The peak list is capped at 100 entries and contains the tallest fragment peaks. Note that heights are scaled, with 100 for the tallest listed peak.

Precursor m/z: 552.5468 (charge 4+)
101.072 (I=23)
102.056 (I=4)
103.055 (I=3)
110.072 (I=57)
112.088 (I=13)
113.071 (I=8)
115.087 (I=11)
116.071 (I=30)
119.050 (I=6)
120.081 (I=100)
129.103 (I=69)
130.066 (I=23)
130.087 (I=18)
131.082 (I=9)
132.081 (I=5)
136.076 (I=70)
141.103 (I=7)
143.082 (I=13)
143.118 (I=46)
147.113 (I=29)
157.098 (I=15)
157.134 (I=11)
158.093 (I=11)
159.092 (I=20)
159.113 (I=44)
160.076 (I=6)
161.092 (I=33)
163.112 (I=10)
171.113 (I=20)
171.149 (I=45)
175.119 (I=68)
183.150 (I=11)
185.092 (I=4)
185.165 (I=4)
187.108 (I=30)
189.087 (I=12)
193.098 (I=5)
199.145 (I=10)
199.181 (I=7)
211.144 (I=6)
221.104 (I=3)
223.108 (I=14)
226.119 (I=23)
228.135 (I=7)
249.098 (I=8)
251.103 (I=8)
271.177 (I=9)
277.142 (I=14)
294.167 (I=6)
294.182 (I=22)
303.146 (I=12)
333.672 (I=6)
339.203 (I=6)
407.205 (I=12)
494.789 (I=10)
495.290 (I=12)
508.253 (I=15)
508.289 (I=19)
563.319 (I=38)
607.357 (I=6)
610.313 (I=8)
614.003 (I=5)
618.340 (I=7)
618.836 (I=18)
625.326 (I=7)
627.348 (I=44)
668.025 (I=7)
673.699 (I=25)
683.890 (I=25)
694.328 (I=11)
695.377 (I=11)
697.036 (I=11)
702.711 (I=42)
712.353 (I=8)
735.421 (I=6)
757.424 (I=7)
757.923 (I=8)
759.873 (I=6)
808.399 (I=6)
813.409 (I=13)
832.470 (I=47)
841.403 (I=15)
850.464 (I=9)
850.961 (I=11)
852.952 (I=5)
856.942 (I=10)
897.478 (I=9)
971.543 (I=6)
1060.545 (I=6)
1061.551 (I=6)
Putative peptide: TSYRWFLQHRPQVGYIR
Confidence: secure
Calculated monoisotopic mass: 2206.1548 Da
Error: +1.5 ppm
Intensity explained: 61%
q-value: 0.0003
Protein: Cartilage oligomeric matrix protein (COMP, F6U3D3)
Protein positions: 684-700
Organism: Equus caballus
Neutral mass: 2206.158 Da
Order not fixed by the main ion series: Y3-R4, G14-I16
Assigned peaks: 120.081 [Imm-F], 136.076 [Imm-Y], 129.103 [VG-CO internal], 175.119 [y1], 110.072 [Imm-H], 832.470 [y7], 627.348 [y10++], 702.711 [y16+++], 563.319 [y9++], 161.092 [a2], 673.699 [y15+++], 683.890 [y11++], 226.119 [PQ internal], 101.072 [Imm-Q], 159.092 [Imm-W], 508.289 [y4], 618.836 [y10-NH3++], 841.403 [b6], 157.098 [VG internal], 508.253 [b4], 223.108 [SY-CO internal], 813.409 [a6], 112.088 [Imm-R-NH3], 407.205 [b9+++], 495.290 [y8++ isotope], 189.087 [b2], 694.328 [b5], 850.961 [y13++ isotope], 158.093 [y1-NH3], 494.789 [y8++], 850.464 [y13++], 271.177 [y2-NH3], 757.923 [y12++ isotope], 251.103 [SY internal], 228.135 [QV internal], 757.424 [y12++], 607.357 [y5], 971.543 [y8-NH3], 735.421 [y6], 294.167 [HR internal]

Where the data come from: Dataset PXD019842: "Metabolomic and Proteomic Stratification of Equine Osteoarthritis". Sampled organism(s): Equus caballus. Sample conditions: material: synovial fluid; extract: native (no depletion). The peptides come from proteins digested with trypsin. The mass spectrometer was Q Exactive.